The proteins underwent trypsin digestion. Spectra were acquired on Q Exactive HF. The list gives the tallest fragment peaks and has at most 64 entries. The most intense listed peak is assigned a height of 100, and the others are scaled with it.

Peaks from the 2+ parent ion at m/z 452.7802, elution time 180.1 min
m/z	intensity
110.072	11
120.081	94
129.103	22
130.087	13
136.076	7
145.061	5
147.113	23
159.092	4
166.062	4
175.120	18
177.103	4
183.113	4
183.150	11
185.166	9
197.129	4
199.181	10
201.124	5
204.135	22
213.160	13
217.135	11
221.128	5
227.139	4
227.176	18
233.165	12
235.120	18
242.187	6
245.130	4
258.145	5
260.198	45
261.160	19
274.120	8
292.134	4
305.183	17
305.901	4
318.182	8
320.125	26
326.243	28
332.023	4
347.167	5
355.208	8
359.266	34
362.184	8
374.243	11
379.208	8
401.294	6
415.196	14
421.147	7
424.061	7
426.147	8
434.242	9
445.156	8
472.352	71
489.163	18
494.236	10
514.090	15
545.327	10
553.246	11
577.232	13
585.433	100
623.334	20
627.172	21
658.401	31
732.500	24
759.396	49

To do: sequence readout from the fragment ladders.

Since the precursor at m/z 452.7802 has charge 2+, its neutral mass is 903.546 Da.

The y-ion series, read from the C-terminus, with a start of 19.018 (water plus a proton):
y1 147.113: +128.095 = K
y2 260.198: +113.085 = L/I
y3 359.266: +99.068 = V
y4 472.352: +113.086 = L/I
y5 585.433: +113.081 = L/I
y6 732.500: +147.067 = F
The whole peptide (MH+) lies 172.05 above the last y ion, matching possibly D + G (order not shown)

These steps get as far as {172.05}FLLVLK, leaving the gaps open. Mass does not tell L from I, so L stands for either.

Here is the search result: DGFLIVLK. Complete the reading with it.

Gap 172.05 -> DG (172.048)
Peptide mass: 903.543 Da (calculated).

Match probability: 0.99
Assignments: 120.08 is imm F | 129.10 is y1-H2O | 130.09 is y1-NH3 | 145.06 is a2 | 147.11 is y1 | 185.17 is int IV-CO | 199.18 is int LI-CO | 213.16 is int IV | 227.18 is int LI | 233.17 is int FL-CO | 242.19 is y2-H2O | 260.20 is y2 | 261.16 is int FL | 292.13 is a3 | 318.18 is int GFL | 320.13 is b3 | 326.24 is int LIV | 359.27 is y3 | 374.24 is int FLI | 415.20 is b4-H2O | 472.35 is y4 | 585.43 is y5 | 732.50 is y6